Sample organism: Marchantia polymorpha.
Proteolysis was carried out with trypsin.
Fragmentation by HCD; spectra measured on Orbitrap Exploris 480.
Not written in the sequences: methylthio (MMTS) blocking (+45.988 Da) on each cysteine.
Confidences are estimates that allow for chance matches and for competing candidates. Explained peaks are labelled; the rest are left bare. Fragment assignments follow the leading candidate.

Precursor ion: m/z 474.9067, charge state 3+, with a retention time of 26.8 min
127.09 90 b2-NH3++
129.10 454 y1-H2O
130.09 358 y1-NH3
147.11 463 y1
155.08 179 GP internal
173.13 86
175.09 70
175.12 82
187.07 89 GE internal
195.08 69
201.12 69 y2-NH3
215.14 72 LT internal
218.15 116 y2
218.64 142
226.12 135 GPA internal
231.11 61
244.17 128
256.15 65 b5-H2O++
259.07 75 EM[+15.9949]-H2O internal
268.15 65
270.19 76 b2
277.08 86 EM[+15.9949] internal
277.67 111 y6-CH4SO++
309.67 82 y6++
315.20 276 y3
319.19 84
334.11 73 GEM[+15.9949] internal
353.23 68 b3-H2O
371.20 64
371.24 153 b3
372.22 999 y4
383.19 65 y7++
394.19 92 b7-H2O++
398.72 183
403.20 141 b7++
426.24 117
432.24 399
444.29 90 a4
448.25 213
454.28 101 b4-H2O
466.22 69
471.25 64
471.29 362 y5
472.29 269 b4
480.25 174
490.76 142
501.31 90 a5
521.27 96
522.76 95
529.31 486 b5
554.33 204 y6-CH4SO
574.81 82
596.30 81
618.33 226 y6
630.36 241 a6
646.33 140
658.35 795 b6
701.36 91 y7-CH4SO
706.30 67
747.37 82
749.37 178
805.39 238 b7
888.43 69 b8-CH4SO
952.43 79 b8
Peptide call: RLTTGEM[+15.9949]M[+15.9949]VGPAK
Probability correct: 99%
Competing matches: -
Mods: oxidation on M7 and oxidation on M8
Theoretical neutral mass: 1421.7007 Da
Bonds covered: 11 of 12
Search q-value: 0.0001
Residues whose order the peaks leave open: R1-L2